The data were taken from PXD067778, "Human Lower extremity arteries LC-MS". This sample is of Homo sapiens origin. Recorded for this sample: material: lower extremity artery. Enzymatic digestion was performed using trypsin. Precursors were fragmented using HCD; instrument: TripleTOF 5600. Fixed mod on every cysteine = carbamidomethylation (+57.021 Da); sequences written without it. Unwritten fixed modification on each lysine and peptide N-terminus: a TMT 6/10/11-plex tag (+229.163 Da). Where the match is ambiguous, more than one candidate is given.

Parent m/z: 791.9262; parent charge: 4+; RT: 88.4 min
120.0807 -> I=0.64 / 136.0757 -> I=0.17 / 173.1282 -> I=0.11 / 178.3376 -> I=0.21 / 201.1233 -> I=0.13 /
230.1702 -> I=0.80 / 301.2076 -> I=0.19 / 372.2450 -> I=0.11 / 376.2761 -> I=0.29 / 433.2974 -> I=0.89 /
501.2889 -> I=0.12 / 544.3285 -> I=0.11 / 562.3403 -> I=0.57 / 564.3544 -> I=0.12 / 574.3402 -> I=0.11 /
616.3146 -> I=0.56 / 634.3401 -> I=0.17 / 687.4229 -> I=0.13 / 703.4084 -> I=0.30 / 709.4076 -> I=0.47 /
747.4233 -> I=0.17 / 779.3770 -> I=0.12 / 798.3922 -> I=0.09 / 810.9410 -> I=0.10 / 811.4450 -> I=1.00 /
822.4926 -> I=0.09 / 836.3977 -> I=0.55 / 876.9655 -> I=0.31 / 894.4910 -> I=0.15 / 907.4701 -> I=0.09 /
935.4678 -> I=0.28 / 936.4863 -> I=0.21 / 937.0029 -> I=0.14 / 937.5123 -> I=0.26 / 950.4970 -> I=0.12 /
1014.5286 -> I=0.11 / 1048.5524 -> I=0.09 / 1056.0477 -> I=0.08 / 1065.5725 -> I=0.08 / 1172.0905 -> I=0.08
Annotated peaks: 376.2761 [y1], 433.2974 [y2], 562.3403 [y3], 709.4076 [y4], 822.4926 [y5], 937.5123 [y6], 301.2076 [b1], 372.2450 [b2], 501.2889 [b3], 616.3146 [b4], 779.3770 [b5], 836.3977 [b6], 935.4678 [b7], 1048.5524 [b8], 703.4084 [b9++], 811.4450 [b11++], 876.9655 [b12++], 950.4970 [b13++], 1014.5286 [b14++], 1172.0905 [b17++], 544.3285 [y3-H2O], 1056.0477 [b15-H2O++], 907.4701 [a7], 173.1282 [int(TV-CO)], 201.1233 [int(TV)], 574.3402 [int(KTD)], 687.4229 [int(IKTD)], 120.0807 [imm F], 136.0757 [imm Y], 230.1702 [cleaved tag]
Rank 1: AAEDYGVIKTDMFQTVDLFEGK
Confidence: 0.99
Calculated monoisotopic mass: 3163.6720 Da
Precursor mass error: +1.2 ppm
Explained intensity: 86%
From protein: Transgelin (TAGLN, Q01995)
Position in protein: 100-121
Protein's organism: Homo sapiens
Stretches of unproven order: T10-D11, T15-V16